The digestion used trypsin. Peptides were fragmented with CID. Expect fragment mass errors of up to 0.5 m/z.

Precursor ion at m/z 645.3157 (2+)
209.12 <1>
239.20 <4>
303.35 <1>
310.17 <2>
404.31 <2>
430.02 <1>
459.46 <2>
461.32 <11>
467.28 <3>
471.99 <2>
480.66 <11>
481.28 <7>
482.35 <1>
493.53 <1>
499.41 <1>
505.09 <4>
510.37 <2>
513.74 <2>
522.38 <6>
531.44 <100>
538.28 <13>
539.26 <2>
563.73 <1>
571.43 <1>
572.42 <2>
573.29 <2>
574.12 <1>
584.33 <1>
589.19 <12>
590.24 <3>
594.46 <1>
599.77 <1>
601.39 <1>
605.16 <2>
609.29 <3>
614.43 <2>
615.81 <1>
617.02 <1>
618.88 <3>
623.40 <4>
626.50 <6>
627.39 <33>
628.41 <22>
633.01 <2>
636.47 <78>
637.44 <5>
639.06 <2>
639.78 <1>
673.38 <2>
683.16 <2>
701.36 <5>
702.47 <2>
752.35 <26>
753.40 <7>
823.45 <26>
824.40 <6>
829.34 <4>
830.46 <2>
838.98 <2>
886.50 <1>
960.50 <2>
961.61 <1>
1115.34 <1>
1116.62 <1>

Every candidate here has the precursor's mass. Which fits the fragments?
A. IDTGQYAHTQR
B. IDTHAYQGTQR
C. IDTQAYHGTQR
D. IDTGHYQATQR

It's B: IDTHAYQGTQR. Number of matched b and y ions: 8 for A, 15 for B, 10 for C and 8 for D.

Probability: 99%
Fragment assignments:
* 461.32 = y(4)
* 467.28 = b(4)
* 480.66 = y(8)^2
* 510.37 = a(5)
* 522.38 = y(9)-H2O^2
* 531.44 = y(9)^2
* 538.28 = b(5)
* 539.26 = b(5) iso1
* 589.19 = y(5) or y(10)^2
* 636.47 = precursor-H2O^2
* 701.36 = b(6)
* 702.47 = b(6) iso1
* 752.35 = y(6)
* 753.40 = y(6) iso1
* 823.45 = y(7)
* 824.40 = y(7) iso1
* 829.34 = b(7)
* 830.46 = b(7) iso1
* 960.50 = y(8)
* 961.61 = y(8) iso1